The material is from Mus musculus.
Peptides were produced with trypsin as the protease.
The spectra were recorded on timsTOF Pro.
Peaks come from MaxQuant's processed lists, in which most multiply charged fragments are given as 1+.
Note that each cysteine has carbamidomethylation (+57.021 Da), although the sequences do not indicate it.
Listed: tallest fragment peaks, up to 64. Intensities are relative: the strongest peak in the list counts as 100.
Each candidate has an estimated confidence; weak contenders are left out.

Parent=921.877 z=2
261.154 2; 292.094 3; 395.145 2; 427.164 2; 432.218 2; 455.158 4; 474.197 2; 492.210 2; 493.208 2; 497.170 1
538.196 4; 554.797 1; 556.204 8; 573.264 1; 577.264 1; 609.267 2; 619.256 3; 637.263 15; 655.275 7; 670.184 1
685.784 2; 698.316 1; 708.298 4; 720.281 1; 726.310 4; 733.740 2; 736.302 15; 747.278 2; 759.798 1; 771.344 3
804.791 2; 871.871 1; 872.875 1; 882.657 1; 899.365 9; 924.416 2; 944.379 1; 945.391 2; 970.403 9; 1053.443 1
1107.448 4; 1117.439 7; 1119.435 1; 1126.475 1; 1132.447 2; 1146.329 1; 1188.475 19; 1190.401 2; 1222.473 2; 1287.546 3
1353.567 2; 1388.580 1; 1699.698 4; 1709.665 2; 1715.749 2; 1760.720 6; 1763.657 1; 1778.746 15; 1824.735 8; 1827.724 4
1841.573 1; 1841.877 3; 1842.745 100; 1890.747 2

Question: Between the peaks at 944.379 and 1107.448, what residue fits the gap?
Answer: Taking the difference yields 163.069, in agreement with tyrosine (Y), residue mass 163.063.

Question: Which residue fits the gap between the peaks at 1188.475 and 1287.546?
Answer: The gap is 99.071, which matches valine (V), residue mass 99.068.

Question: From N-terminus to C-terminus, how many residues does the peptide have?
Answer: The peptide has 17 residues.

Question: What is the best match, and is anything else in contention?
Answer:
- SGM(ox)YTVAM(ox)AYCGSGNNK, 0.99

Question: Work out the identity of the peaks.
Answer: y2 261.154; b3 292.094; a4 427.164; y4 432.218; b4 455.158; b5-CH4SO 492.210; b5-H2O 538.196; b5 556.204; b6-H2O 637.263; b6 655.275; y13-H2O++ 685.784; a7 698.316; b7-H2O 708.298; b7 726.310; y7 736.302; y8 899.365; b9 944.379; b9 iso1 945.391; y9 970.403; y10-CH4SO 1053.443; b10 1107.448; y10 1117.439; y11 1188.475; y12 1287.546; y13 1388.580; precursor 1842.745

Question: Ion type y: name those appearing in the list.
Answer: y2, y4, y7, y8, y9, y10, y11, y12 and y13.

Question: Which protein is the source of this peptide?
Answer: 26S proteasome non-ATPase regulatory subunit 1 (Psmd1, Q3TXS7), residues 581 to 597.

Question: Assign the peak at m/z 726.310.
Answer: The identity of the m/z 726.310 peak is b7: the first 7 residues (SGMYTVA), charge 1+.